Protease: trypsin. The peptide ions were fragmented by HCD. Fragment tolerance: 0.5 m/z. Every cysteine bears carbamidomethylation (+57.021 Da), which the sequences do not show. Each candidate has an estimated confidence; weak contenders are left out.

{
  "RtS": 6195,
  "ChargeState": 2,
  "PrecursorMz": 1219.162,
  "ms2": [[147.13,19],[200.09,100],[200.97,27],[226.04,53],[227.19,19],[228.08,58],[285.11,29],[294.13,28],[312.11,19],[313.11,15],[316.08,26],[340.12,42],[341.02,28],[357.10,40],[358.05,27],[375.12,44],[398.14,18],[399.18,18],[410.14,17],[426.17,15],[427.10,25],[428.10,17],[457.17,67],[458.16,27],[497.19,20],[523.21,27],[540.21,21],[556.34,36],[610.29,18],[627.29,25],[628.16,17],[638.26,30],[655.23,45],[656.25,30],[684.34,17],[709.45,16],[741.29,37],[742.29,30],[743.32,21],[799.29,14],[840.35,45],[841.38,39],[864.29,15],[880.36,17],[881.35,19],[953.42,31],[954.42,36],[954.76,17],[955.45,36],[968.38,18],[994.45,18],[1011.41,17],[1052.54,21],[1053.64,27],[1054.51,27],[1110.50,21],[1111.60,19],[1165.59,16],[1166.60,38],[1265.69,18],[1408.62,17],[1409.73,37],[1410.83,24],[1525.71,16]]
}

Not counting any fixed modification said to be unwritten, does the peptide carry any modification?
No.

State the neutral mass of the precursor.
Subtract 1.00728 from the m/z and multiply the result by 2: 2436.309 Da.

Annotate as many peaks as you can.
147.13 = y1, 200.09 = a2, 228.08 = b2, 294.13 = y2, 357.10 = b3-H2O, 375.12 = b3, 457.17 = y3, 458.16 = y3 isotope, 556.34 = y4, 610.29 = y5-NH3, 627.29 = y5, 741.29 = y6, 840.35 = y7, 953.42 = y8, 1011.41 = b9-H2O, 1052.54 = y9, 1165.59 = y10, 1408.62 = y13

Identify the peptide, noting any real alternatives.
NLFPQNSLDGSVLVLVNAVYFK, high

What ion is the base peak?
At m/z 200.09: a2, corresponding to the first 2 residues (NL), charge 1+, minus CO.

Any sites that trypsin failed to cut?
Zero.

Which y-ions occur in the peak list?
y1, y2, y3, y4, y5, y6, y7, y8, y9, y10 and y13.

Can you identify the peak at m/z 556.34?
The peak at m/z 556.34 is assigned to y4, which represents the last 4 residues (VYFK), charge 1+.